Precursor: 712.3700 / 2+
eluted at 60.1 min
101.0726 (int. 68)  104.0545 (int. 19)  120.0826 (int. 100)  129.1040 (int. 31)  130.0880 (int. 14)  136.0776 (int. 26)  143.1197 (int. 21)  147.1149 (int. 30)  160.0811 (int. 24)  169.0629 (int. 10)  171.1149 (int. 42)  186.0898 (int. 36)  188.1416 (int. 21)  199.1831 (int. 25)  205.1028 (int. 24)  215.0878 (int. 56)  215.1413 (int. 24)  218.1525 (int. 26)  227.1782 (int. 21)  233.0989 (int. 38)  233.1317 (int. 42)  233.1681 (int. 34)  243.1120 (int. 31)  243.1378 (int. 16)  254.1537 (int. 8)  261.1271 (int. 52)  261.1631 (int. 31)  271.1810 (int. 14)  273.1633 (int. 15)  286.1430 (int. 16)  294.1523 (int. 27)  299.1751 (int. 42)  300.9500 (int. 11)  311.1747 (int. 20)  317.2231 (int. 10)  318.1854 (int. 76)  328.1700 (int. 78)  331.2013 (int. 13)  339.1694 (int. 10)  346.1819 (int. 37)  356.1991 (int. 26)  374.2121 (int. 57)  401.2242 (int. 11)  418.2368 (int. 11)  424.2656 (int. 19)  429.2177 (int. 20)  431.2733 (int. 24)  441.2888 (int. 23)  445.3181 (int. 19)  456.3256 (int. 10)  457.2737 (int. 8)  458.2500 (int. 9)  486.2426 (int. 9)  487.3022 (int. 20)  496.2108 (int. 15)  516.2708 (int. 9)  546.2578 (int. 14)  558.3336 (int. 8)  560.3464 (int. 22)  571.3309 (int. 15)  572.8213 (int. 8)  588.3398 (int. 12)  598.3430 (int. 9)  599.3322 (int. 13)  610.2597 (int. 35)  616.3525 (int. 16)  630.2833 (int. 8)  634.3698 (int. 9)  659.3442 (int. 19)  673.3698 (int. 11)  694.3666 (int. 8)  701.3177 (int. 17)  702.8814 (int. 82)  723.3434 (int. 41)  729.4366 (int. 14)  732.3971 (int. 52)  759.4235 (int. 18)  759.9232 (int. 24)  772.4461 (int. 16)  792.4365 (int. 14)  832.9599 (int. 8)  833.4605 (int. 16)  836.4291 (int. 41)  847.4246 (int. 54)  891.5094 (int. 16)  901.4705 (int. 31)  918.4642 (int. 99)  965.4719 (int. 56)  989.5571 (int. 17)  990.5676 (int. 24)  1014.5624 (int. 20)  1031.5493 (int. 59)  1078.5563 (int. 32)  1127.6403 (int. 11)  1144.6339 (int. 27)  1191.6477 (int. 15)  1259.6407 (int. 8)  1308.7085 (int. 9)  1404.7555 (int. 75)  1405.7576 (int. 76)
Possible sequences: {"MTLLEILNSDM[Oxidation]K": "almost certain"}
PTMs: oxidation on M11; Elemental formula: C60H106N14O21S2; Matched intensity: 28%; Bonds covered: 9 of 11; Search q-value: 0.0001; Protein: GatB/YqeY domain-containing protein (C122C_0576, A0A9Q3SWI0); Position in protein: 1-12; Protein's organism: Leuconostoc gasicomitatum; Neutral mass: 1422.725 Da; Order not shown by the fragments: M1-T2, S9-D10
Peak assignments: 104.05 (immonium M), 129.10 (y1-H2O), 130.09 (y1-NH3), 147.11 (y1), 205.10 (a2), 215.09 (b2-H2O), 233.10 (b2), 294.15 (y2), 318.19 (a3), 328.17 (b3-H2O), 346.18 (b3), 457.27 (int. TLLE), 496.21 (y4), 546.26 (y5-CH4SO), 610.26 (y5), 659.34 (y6-CH4SO), 723.34 (y6), 836.43 (y7), 901.47 (y8-CH4SO), 965.47 (y8), 1014.56 (y9-CH4SO), 1078.56 (y9), 1127.64 (y10-CH4SO), 1191.65 (y10)
Likely co-fragmented peptide: GDLFVVFQVSPSK, 2+, precursor 711.89. Ions: 286.14 (b3), 331.20 (y3), 418.24 (y4), 792.44 (y7), 891.51 (y8)

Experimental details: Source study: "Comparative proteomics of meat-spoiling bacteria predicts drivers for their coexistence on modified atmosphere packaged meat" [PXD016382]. Cells lysed in 8 M urea by bead beating, reduced (DTT), alkylated (chloroacetamide), trypsin digested, desalted; nanoLC C18 50 min gradient on Q Exactive HF-X, DDA, HCD, positive mode, label-free quantification. Sample conditions: material: bacterial cells; medium: meat simulation medium; time: exponential growth phase. Cleavage enzyme: trypsin. Setup: Q Exactive HF-X, HCD.